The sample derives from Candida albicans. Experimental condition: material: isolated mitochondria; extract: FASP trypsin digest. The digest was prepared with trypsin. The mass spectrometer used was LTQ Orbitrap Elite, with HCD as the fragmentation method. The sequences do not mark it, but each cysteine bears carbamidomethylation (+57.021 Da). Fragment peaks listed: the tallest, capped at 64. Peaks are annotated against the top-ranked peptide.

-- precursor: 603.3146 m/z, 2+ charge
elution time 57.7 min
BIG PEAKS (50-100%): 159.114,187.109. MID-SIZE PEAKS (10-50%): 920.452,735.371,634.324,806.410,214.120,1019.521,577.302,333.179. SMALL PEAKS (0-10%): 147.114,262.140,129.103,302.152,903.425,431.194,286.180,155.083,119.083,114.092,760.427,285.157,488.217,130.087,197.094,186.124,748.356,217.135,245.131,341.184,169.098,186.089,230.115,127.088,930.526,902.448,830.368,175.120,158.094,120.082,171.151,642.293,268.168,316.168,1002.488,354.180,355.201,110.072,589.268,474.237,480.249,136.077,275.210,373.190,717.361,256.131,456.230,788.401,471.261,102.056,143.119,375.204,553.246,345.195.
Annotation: 147.114 (y1 +K), 262.140 (y2 +D), 333.179 (y3 +A), 480.249 (y4 +F), 577.302 (y5 +P), 634.324 (y6 +G), 735.371 (y7 +T), 806.410 (y8 +A), 920.452 (y9 +N), 1019.521 (y10 +V), 187.109 (b2 +SV), 286.180 (b3 +V), 471.261 (b5 +NA), 129.103 (y1-H2O), 130.087 (y1-NH3), 717.361 (y7-H2O), 788.401 (y8-H2O), 902.448 (y9-H2O), 903.425 (y9-NH3), 1002.488 (y10-NH3), 169.098 (b2-H2O), 268.168 (b3-H2O), 159.114 (a2), 127.088 (int. GP-CO), 155.083 (int. GP), 158.094 (int. NA-CO), 186.089 (int. NA), 186.124 (int. VN-CO), 214.120 (int. VN), 217.135 (int. PF-CO), 230.115 (int. ATG), 245.131 (int. PF), 256.131 (int. TGP), 285.157 (int. VNA), 302.152 (int. GPF), 316.168 (int. PFA), 373.190 (int. GPFA), 431.194 (int. PFAD), 120.082 (imm. F)
Peptide call: SVVNATGPFADK (prob. 99%)
Modified residues: none
Chemical formula: C53H84N14O18
Precursor mass error: +4.8 ppm
Share of listed intensity explained: 86%
Measured neutral mass: 1204.615 Da